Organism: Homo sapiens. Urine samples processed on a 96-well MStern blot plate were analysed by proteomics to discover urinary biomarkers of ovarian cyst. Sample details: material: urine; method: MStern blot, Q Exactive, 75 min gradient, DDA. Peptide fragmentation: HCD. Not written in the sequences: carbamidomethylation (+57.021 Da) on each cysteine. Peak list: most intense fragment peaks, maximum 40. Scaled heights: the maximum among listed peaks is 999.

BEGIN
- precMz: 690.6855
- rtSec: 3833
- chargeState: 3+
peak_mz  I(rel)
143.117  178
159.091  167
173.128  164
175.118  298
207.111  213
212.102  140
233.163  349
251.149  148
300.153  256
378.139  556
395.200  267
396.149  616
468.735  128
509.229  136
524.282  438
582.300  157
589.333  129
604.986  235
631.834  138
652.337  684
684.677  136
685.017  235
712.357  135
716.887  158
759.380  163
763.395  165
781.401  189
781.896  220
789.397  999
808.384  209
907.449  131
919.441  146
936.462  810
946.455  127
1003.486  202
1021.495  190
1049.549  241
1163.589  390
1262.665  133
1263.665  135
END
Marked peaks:
mz,ion
175.118,y1
524.282,y4
652.337,y5
789.397,y6
395.200,y6++
936.462,y7
468.735,y7++
1049.549,y8
1163.589,y9
582.300,y9++
1262.665,y10
631.834,y10++
716.887,y12++
781.401,y13++
396.149,b3
509.229,b4
808.384,b7
907.449,b8
1021.495,b9
919.441,y7-NH3
378.139,b3-H2O
1003.486,b9-H2O
684.677,p-H2O+++
685.017,p-NH3+++
251.149,internal HL
300.153,internal LEG
1263.665,y10 M+1
Ranking: {"EEHLEGIVNIFHQYSVR": "99%"}
Molecular formula: C93H140N26O28; Share of listed intensity explained: 77%; Bonds covered: 11 of 16; Protein match: Protein S100-A12 (S100A12, P80511); Neutral mass: 2069.035 Da